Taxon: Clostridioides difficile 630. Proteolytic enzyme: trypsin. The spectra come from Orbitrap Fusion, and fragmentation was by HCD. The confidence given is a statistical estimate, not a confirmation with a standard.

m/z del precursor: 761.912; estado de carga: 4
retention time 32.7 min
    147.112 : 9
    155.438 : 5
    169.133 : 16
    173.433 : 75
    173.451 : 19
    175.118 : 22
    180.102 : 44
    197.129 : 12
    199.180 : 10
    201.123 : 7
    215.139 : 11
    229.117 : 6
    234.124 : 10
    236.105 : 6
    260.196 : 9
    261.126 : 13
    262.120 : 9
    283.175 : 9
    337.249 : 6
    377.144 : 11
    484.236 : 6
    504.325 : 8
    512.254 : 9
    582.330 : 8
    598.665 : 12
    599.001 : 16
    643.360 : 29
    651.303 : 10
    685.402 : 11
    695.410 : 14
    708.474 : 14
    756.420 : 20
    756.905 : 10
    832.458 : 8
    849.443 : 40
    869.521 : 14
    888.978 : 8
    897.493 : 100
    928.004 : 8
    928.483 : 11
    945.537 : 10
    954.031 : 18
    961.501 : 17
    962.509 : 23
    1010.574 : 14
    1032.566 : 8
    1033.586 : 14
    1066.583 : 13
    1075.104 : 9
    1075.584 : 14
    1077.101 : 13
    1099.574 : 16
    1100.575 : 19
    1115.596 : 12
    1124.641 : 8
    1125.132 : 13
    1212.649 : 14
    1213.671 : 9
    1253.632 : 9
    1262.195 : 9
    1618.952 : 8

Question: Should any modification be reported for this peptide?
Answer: Yes, this peptide carries oxidation on M2.

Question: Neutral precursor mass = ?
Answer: The value is 3043.619 Da, the product of (m/z − 1.00728) and 4.

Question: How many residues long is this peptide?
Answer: Residue count: 27.

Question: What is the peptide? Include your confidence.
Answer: IM[+15.9949]NFGAFVEILPGKEGLLHISHIAHER, probability 0.99

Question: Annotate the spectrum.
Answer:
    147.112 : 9 n/a
    155.438 : 5 n/a
    169.133 : 16 n/a
    173.433 : 75 n/a
    173.451 : 19 n/a
    175.118 : 22 y1
    180.102 : 44 n/a
    197.129 : 12 b2-CH4SO
    199.180 : 10 n/a
    201.123 : 7 n/a
    215.139 : 11 n/a
    229.117 : 6 n/a
    234.124 : 10 n/a
    236.105 : 6 n/a
    260.196 : 9 n/a
    261.126 : 13 b2
    262.120 : 9 n/a
    283.175 : 9 internal PGK
    337.249 : 6 n/a
    377.144 : 11 n/a
    484.236 : 6 n/a
    504.325 : 8 n/a
    512.254 : 9 y4
    582.330 : 8 n/a
    598.665 : 12 y16+++
    599.001 : 16 y16+++ 13C
    643.360 : 29 n/a
    651.303 : 10 n/a
    685.402 : 11 n/a
    695.410 : 14 n/a
    708.474 : 14 n/a
    756.420 : 20 y13++
    756.905 : 10 n/a
    832.458 : 8 n/a
    849.443 : 40 y7
    869.521 : 14 n/a
    888.978 : 8 y16-NH3++
    897.493 : 100 y16++
    928.004 : 8 n/a
    928.483 : 11 n/a
    945.537 : 10 y17-NH3++
    954.031 : 18 y17++
    961.501 : 17 n/a
    962.509 : 23 y8
    1010.574 : 14 y18++
    1032.566 : 8 n/a
    1033.586 : 14 n/a
    1066.583 : 13 y19-NH3++
    1075.104 : 9 y19++
    1075.584 : 14 n/a
    1077.101 : 13 n/a
    1099.574 : 16 y9
    1100.575 : 19 y9 13C
    1115.596 : 12 n/a
    1124.641 : 8 y20++
    1125.132 : 13 n/a
    1212.649 : 14 y10
    1213.671 : 9 n/a
    1253.632 : 9 n/a
    1262.195 : 9 y23++
    1618.952 : 8 n/a

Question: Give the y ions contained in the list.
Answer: y1, y4, y7, y8, y9, y10, y13, y16, y17, y18, y19, y20 and y23.

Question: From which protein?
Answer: Polyribonucleotide nucleotidyltransferase (pnp, Q18BI4), residues 634 to 660.

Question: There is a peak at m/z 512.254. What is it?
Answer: The peak at m/z 512.254 comes from y4, that is, the last 4 residues (AHER), charge 1+.